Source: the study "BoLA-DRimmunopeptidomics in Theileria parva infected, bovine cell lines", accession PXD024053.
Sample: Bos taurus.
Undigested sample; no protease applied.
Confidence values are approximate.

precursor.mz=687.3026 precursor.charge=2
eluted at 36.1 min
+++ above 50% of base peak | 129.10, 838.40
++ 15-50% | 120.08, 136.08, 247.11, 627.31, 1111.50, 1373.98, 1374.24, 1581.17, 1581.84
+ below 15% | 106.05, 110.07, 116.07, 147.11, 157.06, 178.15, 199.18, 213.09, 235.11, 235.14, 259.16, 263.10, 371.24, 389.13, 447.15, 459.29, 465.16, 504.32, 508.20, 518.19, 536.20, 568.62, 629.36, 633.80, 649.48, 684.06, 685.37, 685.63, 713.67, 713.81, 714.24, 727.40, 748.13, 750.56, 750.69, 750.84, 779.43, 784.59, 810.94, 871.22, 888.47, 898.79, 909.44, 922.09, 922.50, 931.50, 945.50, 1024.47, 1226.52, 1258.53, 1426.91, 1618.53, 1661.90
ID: FDSDAPNPREEP
Estimated probability: 0.99
Alternatives: -
Modified residues: none
Molecular formula: C58H84N16O23
Calculated monoisotopic mass: 1372.5895 Da
Precursor error: +0.8 ppm
Matched intensity: 36%
Bonds covered: 7 of 11
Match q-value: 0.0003
Neutral mass: 1372.591 Da
Labelled peaks:
m/z 116.07: y(1)
m/z 627.31: y(5)
m/z 838.40: y(7)
m/z 909.44: y(8)
m/z 1024.47: y(9)
m/z 1111.50: y(10)
m/z 1226.52: y(11)
m/z 263.10: b(2)
m/z 465.16: b(4)
m/z 536.20: b(5)
m/z 1258.53: b(11)
m/z 447.15: b(4)-H2O
m/z 518.19: b(5)-H2O
m/z 235.11: a(2)
m/z 508.20: a(5)
m/z 389.13: int(DSDA)
m/z 120.08: Imm-F